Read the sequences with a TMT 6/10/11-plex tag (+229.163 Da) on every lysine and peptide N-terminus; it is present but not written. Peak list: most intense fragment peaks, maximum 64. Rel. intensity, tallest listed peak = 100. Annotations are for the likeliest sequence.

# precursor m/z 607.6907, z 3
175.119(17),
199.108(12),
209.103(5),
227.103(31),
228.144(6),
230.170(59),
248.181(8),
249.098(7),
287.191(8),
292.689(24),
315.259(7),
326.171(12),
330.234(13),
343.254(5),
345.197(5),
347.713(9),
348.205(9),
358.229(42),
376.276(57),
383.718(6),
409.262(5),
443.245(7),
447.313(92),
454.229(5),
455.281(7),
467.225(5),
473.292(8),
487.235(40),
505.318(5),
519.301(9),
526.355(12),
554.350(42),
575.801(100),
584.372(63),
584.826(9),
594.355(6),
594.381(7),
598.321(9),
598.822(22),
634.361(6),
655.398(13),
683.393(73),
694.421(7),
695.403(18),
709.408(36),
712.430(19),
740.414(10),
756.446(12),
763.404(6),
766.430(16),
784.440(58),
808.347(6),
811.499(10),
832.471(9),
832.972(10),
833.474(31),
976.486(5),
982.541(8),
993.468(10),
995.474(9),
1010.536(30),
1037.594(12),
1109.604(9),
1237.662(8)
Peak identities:
- 376.28: y1 +K
- 505.32: y2 +E
- 634.36: y3 +E
- 763.40: y4 +E
- 409.26: b3^2 +TKE
- 473.29: b4^2 +Q
- 594.36: b6^2 +LE
- 230.17: intact tag
Likeliest peptide: TKEQLEEEK 90%
Mods: only the fixed ones
Intensity explained: 12%
Precursor neutral mass: 1820.050 Da
Residues the ladder does not order: T1-E3

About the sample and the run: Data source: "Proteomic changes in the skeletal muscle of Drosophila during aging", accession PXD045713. Derived from Drosophila melanogaster. The sample: run type: fraction series; strain: w1118; material: thorax (skeletal muscle), male; mixed conditions: age 1 week and 8 weeks; fraction: 7. Proteolysis was carried out with trypsin. The peptide ions were fragmented by HCD; the mass spectrometer was Orbitrap Fusion.